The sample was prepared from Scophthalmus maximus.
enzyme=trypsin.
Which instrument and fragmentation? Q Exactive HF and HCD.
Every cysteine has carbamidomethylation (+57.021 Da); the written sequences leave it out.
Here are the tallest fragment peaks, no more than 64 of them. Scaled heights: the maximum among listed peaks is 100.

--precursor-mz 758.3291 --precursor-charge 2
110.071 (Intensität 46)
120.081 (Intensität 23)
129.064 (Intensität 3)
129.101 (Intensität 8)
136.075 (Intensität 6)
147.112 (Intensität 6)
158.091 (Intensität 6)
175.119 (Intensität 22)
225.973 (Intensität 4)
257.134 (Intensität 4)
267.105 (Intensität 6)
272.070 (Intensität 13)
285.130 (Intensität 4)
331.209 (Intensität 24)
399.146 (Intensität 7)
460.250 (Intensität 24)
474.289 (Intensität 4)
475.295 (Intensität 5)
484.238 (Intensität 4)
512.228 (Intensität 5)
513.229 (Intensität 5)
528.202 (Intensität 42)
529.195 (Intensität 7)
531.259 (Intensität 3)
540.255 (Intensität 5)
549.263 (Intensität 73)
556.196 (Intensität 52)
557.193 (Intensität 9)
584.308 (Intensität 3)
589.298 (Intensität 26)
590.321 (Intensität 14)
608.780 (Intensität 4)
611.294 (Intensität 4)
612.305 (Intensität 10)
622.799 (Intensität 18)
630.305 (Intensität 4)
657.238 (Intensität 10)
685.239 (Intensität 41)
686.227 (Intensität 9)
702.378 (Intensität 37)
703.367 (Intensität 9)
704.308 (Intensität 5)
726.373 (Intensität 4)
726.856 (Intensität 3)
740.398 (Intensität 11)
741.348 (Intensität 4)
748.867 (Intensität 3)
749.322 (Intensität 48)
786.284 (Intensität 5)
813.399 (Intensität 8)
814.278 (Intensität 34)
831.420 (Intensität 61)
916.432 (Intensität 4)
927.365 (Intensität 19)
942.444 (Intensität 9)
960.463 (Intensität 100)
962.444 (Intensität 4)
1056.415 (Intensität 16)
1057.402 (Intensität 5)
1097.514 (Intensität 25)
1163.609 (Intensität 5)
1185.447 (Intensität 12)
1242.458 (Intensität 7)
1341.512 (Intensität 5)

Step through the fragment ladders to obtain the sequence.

The precursor has m/z 758.3291 and charge 2+, which gives a neutral mass of 1514.644 Da.

y fragments, read from the C-terminus, starting with one water and one proton (19.018):
y1 175.119: +156.101 = R
y 331.209: +156.090 = a gap, perhaps R, or G + V
y 460.250: +129.041 = E
y 589.298: +129.048 = E
y 702.378: +113.080 = L/I
y 831.420: +129.042 = E
y 960.463: +129.043 = E
y 1097.514: +137.051 = H
From the last y ion to the whole peptide (MH+): 418.14 = residues left unassigned

b series, reading in from the N-terminus, initial value a proton (1.007):
b 272.070: +271.063 = residues left unassigned
b 556.196: +284.126 = a gap, perhaps F + H
b 685.239: +129.043 = E
b 814.278: +129.039 = E
b 927.365: +113.087 = L/I
b 1056.415: +129.050 = E
b 1185.447: +129.032 = E
b 1242.458: +57.011 = G
Interval from the last b ion to the full peptide (MH+ less H2O): 255.18 = a gap, perhaps R + V

Between the cleavages of b 272.070 and y 1097.514, by the precursor mass: 147.07 = F
Between the cleavages of b 1242.458 and y 175.119, by the precursor mass: 99.08 = V

Partial sequence: [271.063]FHEELEEGVR. L = Leu or Ile.

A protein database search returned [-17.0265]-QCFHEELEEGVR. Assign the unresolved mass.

271.063 = [-17.0265]-QC[+57.0215] (calculated 271.063)
Whole peptide: calculated 1514.646 Da, measured 1514.644.

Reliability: 99%
Ions assigned:
ion	m/z
y(1)	175.119
y(3)	331.209
y(4)	460.250
y(5)	589.298
y(6)	702.378
y(7)	831.420
y(8)	960.463
y(9)	1097.514
y(9)^2+	549.263
y(10)^2+	622.799
b(2)	272.070
b(4)	556.196
b(5)	685.239
b(6)	814.278
b(7)	927.365
b(8)	1056.415
b(9)	1185.447
b(10)	1242.458
y(1)-NH3	158.091
y(8)-H2O	942.444
y(9)-H2O^2+	540.255
a(4)	528.202
a(6)	786.284
precursor-H2O^2+	749.322
imm(H)	110.071
imm(F)	120.081